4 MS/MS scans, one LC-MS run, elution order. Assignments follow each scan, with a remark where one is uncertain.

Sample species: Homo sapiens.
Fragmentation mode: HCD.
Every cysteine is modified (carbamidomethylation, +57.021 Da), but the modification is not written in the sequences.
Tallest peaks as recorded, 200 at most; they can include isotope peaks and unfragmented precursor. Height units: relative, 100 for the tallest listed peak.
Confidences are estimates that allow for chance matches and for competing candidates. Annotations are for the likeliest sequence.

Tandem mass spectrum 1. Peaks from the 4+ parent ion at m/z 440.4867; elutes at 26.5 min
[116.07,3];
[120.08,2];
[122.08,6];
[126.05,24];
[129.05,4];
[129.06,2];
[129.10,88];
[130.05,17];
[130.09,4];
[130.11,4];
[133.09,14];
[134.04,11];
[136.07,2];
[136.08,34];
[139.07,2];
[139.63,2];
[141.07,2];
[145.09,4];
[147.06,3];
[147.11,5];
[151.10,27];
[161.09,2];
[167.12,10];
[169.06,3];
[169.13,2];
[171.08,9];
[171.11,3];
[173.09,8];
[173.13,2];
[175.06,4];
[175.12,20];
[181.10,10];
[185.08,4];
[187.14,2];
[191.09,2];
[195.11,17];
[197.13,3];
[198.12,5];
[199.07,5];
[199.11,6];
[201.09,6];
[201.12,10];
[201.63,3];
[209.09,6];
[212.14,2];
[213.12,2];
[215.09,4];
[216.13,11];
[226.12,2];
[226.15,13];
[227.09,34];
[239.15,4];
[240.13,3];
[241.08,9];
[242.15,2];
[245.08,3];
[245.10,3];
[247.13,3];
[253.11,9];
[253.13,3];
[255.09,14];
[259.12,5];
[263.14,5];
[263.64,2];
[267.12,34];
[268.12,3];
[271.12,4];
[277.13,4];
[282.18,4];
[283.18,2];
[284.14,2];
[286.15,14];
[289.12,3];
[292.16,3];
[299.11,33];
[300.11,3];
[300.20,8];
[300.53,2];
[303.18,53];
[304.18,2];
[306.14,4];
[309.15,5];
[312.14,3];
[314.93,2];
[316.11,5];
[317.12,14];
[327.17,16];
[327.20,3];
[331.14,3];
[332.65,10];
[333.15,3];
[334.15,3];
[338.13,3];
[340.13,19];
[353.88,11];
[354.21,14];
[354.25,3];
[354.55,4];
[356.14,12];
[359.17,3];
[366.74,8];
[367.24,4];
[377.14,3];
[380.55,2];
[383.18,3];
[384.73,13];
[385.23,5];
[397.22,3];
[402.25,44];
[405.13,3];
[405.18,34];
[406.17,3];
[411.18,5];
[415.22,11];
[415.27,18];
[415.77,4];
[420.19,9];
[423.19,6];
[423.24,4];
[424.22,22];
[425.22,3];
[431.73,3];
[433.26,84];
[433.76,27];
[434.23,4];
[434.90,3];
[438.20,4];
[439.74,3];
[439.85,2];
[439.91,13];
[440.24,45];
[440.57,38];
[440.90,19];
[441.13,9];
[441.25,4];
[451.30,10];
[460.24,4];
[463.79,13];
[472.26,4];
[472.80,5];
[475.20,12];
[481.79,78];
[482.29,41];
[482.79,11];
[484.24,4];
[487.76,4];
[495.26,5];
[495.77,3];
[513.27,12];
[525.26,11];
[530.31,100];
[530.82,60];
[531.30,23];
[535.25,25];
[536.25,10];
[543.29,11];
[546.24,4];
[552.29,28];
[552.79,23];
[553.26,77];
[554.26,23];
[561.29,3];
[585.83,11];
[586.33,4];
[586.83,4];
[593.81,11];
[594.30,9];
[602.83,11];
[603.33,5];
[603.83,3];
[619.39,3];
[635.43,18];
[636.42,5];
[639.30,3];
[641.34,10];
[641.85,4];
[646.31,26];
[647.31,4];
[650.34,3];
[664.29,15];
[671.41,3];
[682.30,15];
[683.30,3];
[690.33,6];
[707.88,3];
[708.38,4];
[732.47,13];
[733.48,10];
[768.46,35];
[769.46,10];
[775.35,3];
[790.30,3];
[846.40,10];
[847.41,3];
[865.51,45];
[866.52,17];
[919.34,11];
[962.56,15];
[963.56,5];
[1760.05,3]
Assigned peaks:
| m/z | ion |
|---|---|
| 134.04 | y1 |
| 247.13 | y2 |
| 415.22 | y4 |
| 671.41 | y6 |
| 768.46 | y7 |
| 384.73 | y7^2 |
| 865.51 | y8 |
| 433.26 | y8^2 |
| 962.56 | y9 |
| 481.79 | y9^2 |
| 530.31 | y10^2 |
| 353.88 | y10^3 |
| 707.88 | y13^2 |
| 173.09 | b3^2 |
| 327.20 | y6-H2O^2 |
| 585.83 | y11-H2O^2 |
| 199.07 | b2-H2O |
| 327.17 | b3-H2O |
| 424.22 | b4-H2O |
| 553.26 | b5-H2O |
| 277.13 | b5-H2O^2 |
| 682.30 | b6-H2O |
| 282.18 | internal-PAL |
| 292.16 | internal-PPP |
| 338.13 | internal-PEE-H2O |
| 354.25 | internal-PKK |
| 356.14 | internal-PEE |
| 451.30 | internal-PPKK |
| 484.24 | internal-KPEE |
| 619.39 | internal-PPKKPA |
| 635.43 | internal-PKKPAL |
| 354.21 | y10^3 isotope |
| 354.55 | y10^3 2nd isotope |
| 385.23 | y7^2 isotope |
| 425.22 | b4-H2O isotope |
| 433.76 | y8^2 isotope |
| 482.29 | y9^2 isotope |
| 482.79 | y9^2 2nd isotope |
| 530.82 | y10^2 isotope |
| 554.26 | b5-H2O isotope |
| 586.33 | y11-H2O^2 isotope |
| 586.83 | y11-H2O^2 2nd isotope |
| 683.30 | b6-H2O isotope |
| 708.38 | y13^2 isotope |
| 769.46 | y7 isotope |
| 866.52 | y8 isotope |
| 963.56 | y9 isotope |
Shortlist: {"ESKPEEPPPPKKPALD": "probable, 90%"}
Mass error: -1.3 ppm | From protein: Menin (MEN1, O00255)

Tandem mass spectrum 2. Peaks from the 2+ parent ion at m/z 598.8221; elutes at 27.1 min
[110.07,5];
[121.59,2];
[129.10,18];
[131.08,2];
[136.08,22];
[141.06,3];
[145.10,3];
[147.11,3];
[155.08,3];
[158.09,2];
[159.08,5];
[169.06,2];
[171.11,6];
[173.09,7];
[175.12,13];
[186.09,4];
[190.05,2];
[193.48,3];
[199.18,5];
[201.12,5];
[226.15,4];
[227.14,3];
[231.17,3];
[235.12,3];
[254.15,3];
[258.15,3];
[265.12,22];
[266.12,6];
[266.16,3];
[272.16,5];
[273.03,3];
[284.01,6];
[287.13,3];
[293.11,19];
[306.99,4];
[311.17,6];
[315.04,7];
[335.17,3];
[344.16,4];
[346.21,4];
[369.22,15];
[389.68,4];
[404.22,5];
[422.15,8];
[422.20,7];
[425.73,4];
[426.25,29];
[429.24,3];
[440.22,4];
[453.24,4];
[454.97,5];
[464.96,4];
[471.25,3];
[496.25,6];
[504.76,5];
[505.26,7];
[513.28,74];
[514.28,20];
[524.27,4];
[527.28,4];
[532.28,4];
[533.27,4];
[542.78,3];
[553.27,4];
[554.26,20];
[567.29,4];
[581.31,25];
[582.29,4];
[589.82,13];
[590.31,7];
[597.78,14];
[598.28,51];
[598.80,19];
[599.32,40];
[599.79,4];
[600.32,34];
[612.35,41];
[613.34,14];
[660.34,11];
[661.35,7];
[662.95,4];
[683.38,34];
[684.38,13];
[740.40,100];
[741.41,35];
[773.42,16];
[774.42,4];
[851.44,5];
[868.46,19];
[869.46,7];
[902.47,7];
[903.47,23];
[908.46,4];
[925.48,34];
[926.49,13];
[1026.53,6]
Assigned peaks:
| m/z | ion |
|---|---|
| 175.12 | y1 |
| 369.22 | y3 |
| 426.25 | y4 |
| 513.28 | y5 |
| 612.35 | y6 |
| 683.38 | y7 |
| 740.40 | y8 |
| 868.46 | y9 |
| 1026.53 | y11 |
| 171.11 | b2 |
| 272.16 | b3 |
| 925.48 | b11 |
| 158.09 | y1-NH3 |
| 851.44 | y9-NH3 |
| 425.73 | y9-H2O^2 |
| 504.76 | y11-H2O^2 |
| 505.26 | y11-NH3^2 |
| 533.27 | y12-H2O^2 |
| 254.15 | b3-H2O |
| 311.17 | b4-H2O |
| 440.22 | b5-NH3 |
| 496.25 | b6-H2O |
| 567.29 | b7-H2O |
| 908.46 | b11-NH3 |
| 589.82 | precursor-H2O^2 |
| 590.31 | precursor-NH3^2 |
| 131.08 | internal-GT-CO |
| 141.06 | internal-GT-H2O |
| 155.08 | internal-GP |
| 159.08 | internal-GT |
| 186.09 | internal-GQ |
| 258.15 | internal-AVS |
| 287.13 | internal-TGQ |
| 344.16 | internal-GTGQ |
| 514.28 | y5 isotope |
| 684.38 | y7 isotope |
| 741.41 | y8 isotope |
| 869.46 | y9 isotope |
| 926.49 | b11 isotope |
Shortlist: {"LGTGQGAVSGPPR": "confident, 99%"}
Mass error: -1.1 ppm | From protein: Menin (MEN1, O00255)

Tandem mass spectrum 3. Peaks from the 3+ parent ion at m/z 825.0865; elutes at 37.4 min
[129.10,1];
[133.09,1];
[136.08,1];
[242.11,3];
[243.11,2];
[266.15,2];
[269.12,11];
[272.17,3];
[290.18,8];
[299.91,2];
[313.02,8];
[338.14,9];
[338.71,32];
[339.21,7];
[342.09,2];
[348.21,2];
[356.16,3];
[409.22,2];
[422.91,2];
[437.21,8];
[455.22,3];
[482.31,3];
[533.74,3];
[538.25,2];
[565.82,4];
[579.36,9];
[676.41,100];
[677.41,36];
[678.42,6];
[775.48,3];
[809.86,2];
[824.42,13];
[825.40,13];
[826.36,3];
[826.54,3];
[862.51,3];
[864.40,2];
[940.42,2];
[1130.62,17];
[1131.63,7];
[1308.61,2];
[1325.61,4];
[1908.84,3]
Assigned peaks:
| m/z | ion |
|---|---|
| 272.17 | y2 |
| 482.31 | y4 |
| 579.36 | y5 |
| 290.18 | y5^2 |
| 676.41 | y6 |
| 338.71 | y6^2 |
| 775.48 | y7 |
| 862.51 | y8 |
| 1130.62 | y11 |
| 565.82 | y11^2 |
| 242.11 | b3-H2O |
| 1325.61 | b15-NH3 |
| 266.15 | internal-PPA |
| 269.12 | internal-PGN |
| 356.16 | internal-PGNS |
| 455.22 | internal-PGNSV |
| 339.21 | y6^2 isotope |
| 677.41 | y6 isotope |
| 678.42 | y6 2nd isotope |
| 1131.63 | y11 isotope |
Shortlist: {"ATSPPAGSNGNSVTTPGNSVPPPLPR selected as M+1": "possible, 60%", "ATSPPAGSN[+0.9840]GNSVTTPGNSVPPPLPR": "unlikely, 20%", "something else": "unlikely, 20%"}
From protein: WD repeat-containing protein 20 (WDR20, Q8TBZ3)

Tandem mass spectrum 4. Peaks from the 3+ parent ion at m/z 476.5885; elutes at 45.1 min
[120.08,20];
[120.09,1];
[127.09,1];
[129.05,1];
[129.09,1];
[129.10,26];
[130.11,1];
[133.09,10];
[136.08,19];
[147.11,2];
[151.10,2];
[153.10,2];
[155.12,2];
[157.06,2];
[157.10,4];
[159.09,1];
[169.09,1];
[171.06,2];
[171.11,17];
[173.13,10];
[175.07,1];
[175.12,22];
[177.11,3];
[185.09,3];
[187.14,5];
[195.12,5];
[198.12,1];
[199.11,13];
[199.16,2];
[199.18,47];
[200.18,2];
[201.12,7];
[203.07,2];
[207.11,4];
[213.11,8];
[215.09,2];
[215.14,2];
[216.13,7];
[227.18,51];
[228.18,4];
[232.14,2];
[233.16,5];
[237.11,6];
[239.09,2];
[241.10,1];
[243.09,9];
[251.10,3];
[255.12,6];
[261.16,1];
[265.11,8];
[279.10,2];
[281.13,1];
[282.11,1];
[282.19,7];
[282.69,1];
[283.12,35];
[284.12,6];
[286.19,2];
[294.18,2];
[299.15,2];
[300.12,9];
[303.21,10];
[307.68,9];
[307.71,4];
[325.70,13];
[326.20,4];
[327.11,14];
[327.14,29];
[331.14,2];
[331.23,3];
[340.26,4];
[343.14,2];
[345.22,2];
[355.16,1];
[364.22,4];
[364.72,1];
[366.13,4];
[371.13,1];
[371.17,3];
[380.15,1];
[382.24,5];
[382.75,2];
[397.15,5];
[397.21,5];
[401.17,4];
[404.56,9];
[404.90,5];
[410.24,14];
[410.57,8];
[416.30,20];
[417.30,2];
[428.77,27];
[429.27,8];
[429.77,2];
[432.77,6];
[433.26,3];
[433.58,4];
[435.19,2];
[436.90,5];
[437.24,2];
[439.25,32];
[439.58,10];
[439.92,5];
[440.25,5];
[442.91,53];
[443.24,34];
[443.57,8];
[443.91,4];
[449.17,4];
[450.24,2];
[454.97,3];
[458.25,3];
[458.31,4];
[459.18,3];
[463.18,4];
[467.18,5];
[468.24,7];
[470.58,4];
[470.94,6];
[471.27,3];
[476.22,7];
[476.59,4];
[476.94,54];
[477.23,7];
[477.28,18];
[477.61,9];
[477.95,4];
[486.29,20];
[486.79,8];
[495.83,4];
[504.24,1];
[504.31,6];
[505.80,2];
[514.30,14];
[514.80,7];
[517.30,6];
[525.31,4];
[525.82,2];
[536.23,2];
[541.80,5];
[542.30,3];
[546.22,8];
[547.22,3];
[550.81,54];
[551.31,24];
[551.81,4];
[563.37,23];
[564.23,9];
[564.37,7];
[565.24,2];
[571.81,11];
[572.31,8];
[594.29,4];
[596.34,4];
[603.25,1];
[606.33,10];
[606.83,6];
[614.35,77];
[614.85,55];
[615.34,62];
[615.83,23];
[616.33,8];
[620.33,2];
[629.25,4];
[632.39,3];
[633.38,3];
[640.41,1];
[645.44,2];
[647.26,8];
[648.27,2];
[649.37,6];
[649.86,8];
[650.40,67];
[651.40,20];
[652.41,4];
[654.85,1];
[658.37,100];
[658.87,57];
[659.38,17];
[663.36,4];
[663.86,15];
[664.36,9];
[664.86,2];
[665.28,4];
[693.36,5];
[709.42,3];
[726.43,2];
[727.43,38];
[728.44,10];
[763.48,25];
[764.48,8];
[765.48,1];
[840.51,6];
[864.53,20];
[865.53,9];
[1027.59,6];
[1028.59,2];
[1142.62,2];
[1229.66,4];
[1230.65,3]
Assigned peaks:
| m/z | ion |
|---|---|
| 175.12 | y1 |
| 303.21 | y2 |
| 416.30 | y3 |
| 563.37 | y4 |
| 282.19 | y4^2 |
| 650.40 | y5 |
| 325.70 | y5^2 |
| 763.48 | y6 |
| 382.24 | y6^2 |
| 864.53 | y7 |
| 432.77 | y7^2 |
| 1027.59 | y8 |
| 514.30 | y8^2 |
| 1142.62 | y9 |
| 571.81 | y9^2 |
| 663.86 | y11^2 |
| 442.91 | y11^3 |
| 199.11 | b2 |
| 401.17 | b4 |
| 564.23 | b5 |
| 665.28 | b6 |
| 286.19 | y2-NH3 |
| 632.39 | y5-H2O |
| 654.85 | y11-H2O^2 |
| 546.22 | b5-H2O |
| 647.26 | b6-H2O |
| 171.11 | a2 |
| 536.23 | a5 |
| 470.58 | precursor-H2O^3 |
| 476.59 | precursor^3 |
| 282.11 | internal-PSD-H2O |
| 300.12 | internal-PSD |
| 366.13 | internal-SDY |
| 380.15 | internal-DYT |
| 463.18 | internal-PSDY |
| 467.18 | internal-SDYT |
| 120.08 | imm(F) |
| 136.08 | imm(Y) |
| 282.69 | y4^2 isotope |
| 326.20 | y5^2 isotope |
| 382.75 | y6^2 isotope |
| 417.30 | y3 isotope |
| 443.24 | y11^3 isotope |
| 443.57 | y11^3 2nd isotope |
| 443.91 | y11^3 3rd isotope |
| 514.80 | y8^2 isotope |
| 547.22 | b5-H2O isotope |
| 564.37 | y4 isotope |
| 565.24 | b5 isotope |
| 572.31 | y9^2 isotope |
| 648.27 | b6-H2O isotope |
| 651.40 | y5 isotope |
| 652.41 | y5 2nd isotope |
| 664.36 | y11^2 isotope |
| 664.86 | y11^2 2nd isotope |
| 764.48 | y6 isotope |
| 765.48 | y6 2nd isotope |
| 865.53 | y7 isotope |
| 1028.59 | y8 isotope |
Shortlist: {"TPSDYTLSFLKR": "confident, 99%"}
Mass error: -1.4 ppm | From protein: Menin (MEN1, O00255)